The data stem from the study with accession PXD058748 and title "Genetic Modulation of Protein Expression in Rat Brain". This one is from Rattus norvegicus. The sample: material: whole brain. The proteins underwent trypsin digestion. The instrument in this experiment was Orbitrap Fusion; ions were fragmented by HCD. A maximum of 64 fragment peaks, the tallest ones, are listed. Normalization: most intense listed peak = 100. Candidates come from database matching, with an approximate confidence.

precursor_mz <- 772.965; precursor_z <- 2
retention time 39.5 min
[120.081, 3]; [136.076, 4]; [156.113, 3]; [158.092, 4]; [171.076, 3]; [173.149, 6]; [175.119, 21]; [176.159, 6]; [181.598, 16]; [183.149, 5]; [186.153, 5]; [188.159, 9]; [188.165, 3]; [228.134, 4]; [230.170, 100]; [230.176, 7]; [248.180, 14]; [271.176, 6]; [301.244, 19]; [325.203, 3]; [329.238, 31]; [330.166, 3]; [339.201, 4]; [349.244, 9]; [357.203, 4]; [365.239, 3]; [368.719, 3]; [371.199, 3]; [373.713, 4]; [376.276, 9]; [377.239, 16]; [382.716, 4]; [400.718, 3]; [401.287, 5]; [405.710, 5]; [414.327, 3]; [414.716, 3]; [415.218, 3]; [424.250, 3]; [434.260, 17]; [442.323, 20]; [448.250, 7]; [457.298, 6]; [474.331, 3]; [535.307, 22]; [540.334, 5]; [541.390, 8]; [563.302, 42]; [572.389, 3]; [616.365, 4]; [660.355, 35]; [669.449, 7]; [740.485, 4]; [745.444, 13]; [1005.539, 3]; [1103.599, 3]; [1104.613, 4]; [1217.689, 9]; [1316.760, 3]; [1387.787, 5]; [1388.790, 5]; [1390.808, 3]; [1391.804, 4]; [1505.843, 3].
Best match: [+229.1629]-VIVQASTSELLR
Probability correct: 0.99
Competing matches: -
Modifications: a TMT 6/10/11-plex tag on the N-terminus | Chemical formula: C65[13C]4H122N17[15N]O21 | Calculated mass: 1543.9136 Da | Intensity explained: 39% | Bonds covered: 7 of 11 | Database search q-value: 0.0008 | From protein: Cyclin-dependent kinase 5 activator 1 (Cdk5r1, P61810) | Residues: 142-153 | Organism: Rattus norvegicus | Measured neutral mass: 1543.915 Da | Stretches of unproven order: S6-E9
Peak identities: 230.170 [whole tag], 329.238 [b1], 175.119 [y1], 442.323 [b2], 301.244 [a1], 541.390 [b3], 669.449 [b4], 271.176 [y2-NH3], 401.287 [y3], 158.092 [y1-NH3], 740.485 [b5], 1103.599 [y10], 414.327 [a2], 330.166 [int. SEL]